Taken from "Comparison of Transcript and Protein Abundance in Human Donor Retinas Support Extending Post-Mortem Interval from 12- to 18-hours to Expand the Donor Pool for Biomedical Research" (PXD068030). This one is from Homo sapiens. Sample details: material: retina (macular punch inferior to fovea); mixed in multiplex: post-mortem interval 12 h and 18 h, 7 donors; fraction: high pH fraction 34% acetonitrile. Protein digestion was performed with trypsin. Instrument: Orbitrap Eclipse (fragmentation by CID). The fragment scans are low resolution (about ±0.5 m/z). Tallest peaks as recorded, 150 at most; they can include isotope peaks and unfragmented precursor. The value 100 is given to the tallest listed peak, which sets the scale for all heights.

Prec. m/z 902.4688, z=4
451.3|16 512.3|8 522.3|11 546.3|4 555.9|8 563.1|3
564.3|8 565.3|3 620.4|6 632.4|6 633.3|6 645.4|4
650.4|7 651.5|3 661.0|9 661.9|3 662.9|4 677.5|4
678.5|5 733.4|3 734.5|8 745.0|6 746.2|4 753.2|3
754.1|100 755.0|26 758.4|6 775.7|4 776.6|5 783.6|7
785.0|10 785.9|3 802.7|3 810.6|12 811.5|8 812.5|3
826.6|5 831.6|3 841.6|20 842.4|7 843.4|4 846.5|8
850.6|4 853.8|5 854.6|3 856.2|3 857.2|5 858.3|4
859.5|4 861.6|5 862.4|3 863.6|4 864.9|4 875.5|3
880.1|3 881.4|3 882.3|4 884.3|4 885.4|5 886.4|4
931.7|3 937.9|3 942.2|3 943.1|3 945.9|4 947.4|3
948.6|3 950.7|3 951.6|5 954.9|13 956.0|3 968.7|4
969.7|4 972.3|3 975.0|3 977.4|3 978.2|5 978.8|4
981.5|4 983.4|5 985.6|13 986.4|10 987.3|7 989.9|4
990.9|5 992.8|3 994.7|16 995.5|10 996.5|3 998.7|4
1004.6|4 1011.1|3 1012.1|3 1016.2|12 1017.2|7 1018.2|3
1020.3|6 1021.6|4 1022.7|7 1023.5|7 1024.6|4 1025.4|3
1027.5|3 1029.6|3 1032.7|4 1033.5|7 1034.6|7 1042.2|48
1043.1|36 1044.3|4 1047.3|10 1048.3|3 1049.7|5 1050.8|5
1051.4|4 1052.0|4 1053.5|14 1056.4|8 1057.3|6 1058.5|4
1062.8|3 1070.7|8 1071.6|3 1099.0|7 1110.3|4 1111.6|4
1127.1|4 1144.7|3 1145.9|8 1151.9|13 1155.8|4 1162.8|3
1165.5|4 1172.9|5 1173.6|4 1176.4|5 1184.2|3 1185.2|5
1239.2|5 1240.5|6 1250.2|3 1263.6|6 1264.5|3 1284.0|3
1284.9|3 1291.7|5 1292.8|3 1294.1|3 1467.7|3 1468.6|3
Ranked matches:
  [TMTpro]-AAVVLC[Carbamidomethyl]MDVGFTMSNSIPGIESPFEQAK[TMTpro]	high, 99%
Modified residues: a TMTpro tag on the N-terminus, carbamidomethylation on C6 and a TMTpro tag on K28; Elemental formula: C147[13C]14H258N34[15N]4O48S3; Precursor mass error: +0.9 ppm; Share of listed intensity explained: 31%; Backbone bonds with an ion: 15 of 27; Protein: X-ray repair cross-complementing protein 5 (XRCC5, P13010); Protein positions: 8-35; Observed mass: 3605.846 Da; Order not shown by the fragments: A1-V3, C6-M7, D8-V9, S14-S16, P18-S22, P23-E25
Assigned peaks:
ion	m/z
y1	451.3
y2	522.3
b3	546.3
b4	645.4
y3	650.4
y3 isotope	651.5
b10²⁺	661.0
b11²⁺	734.5
y11²⁺	754.1
b5	758.4
b12²⁺	785.0
y12²⁺	810.6
y15²⁺	954.9
b16-H2O²⁺	985.6
b16²⁺	994.7
y6	1023.5
y6 isotope	1024.6
b17-H2O²⁺	1042.2
b7	1049.7
b9	1263.6
b9 isotope	1264.5